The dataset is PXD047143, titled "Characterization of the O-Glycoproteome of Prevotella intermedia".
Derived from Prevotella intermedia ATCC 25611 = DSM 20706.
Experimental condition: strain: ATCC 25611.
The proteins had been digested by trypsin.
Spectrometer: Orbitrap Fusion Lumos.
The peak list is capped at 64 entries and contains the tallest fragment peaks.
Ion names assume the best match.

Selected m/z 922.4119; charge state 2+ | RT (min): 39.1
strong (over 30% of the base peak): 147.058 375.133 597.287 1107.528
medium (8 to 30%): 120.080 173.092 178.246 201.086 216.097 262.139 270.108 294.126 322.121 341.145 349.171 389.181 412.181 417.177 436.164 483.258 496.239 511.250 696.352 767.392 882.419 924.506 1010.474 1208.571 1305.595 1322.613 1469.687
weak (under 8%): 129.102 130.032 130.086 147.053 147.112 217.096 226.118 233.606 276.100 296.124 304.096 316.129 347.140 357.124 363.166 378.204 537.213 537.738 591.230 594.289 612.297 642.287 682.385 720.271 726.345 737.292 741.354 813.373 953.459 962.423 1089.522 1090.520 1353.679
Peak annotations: 120.080 -> imm F; 129.102 -> y1-H2O; 130.086 -> y1-NH3; 147.112 -> y1; 173.092 -> a2; 201.086 -> b2; 216.097 -> internal-NT; 226.118 -> internal-PGA; 262.139 -> y2; 276.100 -> internal-EC(pam)-CO; 294.126 -> internal-C(pam)F-CO; 304.096 -> internal-EC(pam); 322.121 -> internal-C(pam)F; 341.145 -> internal-PGAD; 347.140 -> a3; 349.171 -> y3; 357.124 -> b3-H2O; 363.166 -> internal-FNT; 375.133 -> b3; 412.181 -> internal-PGADA; 436.164 -> internal-C(pam)FN; 496.239 -> y4; 511.250 -> internal-PGADAV; 537.213 -> internal-C(pam)FNT; 597.287 -> y5; 696.352 -> y6; 726.345 -> y14-H2O²⁺; 737.292 -> b6; 767.392 -> y7; 882.419 -> y8; 953.459 -> y9; 1010.474 -> y10; 1089.522 -> y11-H2O; 1090.520 -> y11-H2O iso1; 1107.528 -> y11; 1208.571 -> y12; 1305.595 -> y13-NH3; 1322.613 -> y13; 1469.687 -> y14
Top hit: AEC(pam)FNTPGADAVTFSDK
P(correct): 0.90
Mods: propionamide on C3
Elemental formula: C79H118N20O29S
Calculated monoisotopic mass: 1842.8094 Da
Share of listed intensity explained: 72%
Bonds covered: 15 of 16
Measured neutral mass: 1842.809 Da
Residues the ladder does not order: A1-E2